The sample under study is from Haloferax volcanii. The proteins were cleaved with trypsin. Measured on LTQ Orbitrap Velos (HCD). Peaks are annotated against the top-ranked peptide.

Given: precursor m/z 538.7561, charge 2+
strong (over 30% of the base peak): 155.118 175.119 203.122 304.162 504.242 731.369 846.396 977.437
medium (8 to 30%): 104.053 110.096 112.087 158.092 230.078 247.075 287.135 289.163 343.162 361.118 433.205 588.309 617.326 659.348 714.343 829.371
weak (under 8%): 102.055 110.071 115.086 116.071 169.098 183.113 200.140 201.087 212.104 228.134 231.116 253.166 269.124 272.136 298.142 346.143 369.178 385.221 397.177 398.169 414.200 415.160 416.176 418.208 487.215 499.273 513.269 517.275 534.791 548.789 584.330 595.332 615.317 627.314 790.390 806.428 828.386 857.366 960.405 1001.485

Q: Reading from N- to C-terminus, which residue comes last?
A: The residue is arginine (R).

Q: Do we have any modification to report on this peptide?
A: Negative.

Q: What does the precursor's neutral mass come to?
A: It is 1075.498 Da, since (m/z − 1.00728) × 2 gives that value.

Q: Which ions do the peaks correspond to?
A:
102.06	imm E
104.05	imm M
112.09	imm R-NH3
158.09	y1-NH3
175.12	y1
200.14	int. NL-CO
201.09	int. AE
203.12	a2
228.13	int. NL
230.08	int. DN
231.12	b2
247.08	int. MD
287.14	y2-NH3
304.16	y2
343.16	int. DNL
346.14	b3
361.12	int. MDN
414.20	int. DNLA
416.18	y3-NH3
433.21	y3
487.22	y4-NH3
504.24	y4
617.33	y5
714.34	y6-NH3
731.37	y6
828.39	y7-H2O
829.37	y7-NH3
846.40	y7
960.41	y8-NH3
977.44	y8

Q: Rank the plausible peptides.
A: VMDNLAEER
ID confidence: 0.99

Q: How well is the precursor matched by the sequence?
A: The calculated m/z is 538.7557, so the error is +0.8 ppm.

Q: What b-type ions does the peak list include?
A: b2 and b3.

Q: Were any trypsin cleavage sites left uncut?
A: Missed sites: 0.